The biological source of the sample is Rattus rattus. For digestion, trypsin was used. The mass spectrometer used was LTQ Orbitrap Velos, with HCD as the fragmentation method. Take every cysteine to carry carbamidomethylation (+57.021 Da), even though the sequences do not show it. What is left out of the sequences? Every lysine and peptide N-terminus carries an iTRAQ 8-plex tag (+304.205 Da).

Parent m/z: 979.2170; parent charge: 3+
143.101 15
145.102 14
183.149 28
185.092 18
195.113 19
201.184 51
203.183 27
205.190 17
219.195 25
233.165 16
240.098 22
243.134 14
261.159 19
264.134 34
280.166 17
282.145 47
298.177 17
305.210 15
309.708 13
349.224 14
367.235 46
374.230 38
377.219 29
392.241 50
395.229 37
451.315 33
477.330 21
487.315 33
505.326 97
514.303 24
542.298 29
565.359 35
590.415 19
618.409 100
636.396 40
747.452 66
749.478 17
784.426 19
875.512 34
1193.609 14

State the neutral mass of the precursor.
First m/z − 1.00728, then × 3: 2934.629 Da.

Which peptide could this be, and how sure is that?
SLIEQCSAPLPPSIFLELANK
Probability correct: 99%
Other contenders: none found

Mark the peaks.
451.32: y1 | 565.36: y2 | 636.40: y3 | 749.48: y4 | 392.24: b1 | 505.33: b2 | 618.41: b3 | 747.45: b4 | 875.51: b5 | 1193.61: b8 | 487.32: b2-H2O | 477.33: a2 | 590.42: a3 | 185.09: internal PS | 195.11: internal PP | 233.17: internal IF-CO | 243.13: internal IE | 261.16: internal IF | 264.13: internal PPS-H2O | 280.17: internal PSI-H2O | 282.15: internal PPS | 298.18: internal PSI | 395.23: internal LPPS | 542.30: internal PPSIF | 305.21: intact tag

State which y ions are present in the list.
y1, y2, y3 and y4.

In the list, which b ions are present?
b1, b2, b3, b4, b5 and b8.

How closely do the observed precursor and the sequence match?
Theory gives m/z 979.2189; the error is then -2.0 ppm.

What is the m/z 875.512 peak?
m/z: 875.512 | Ion: b5 | Description: the first 5 residues (SLIEQ), charge 1+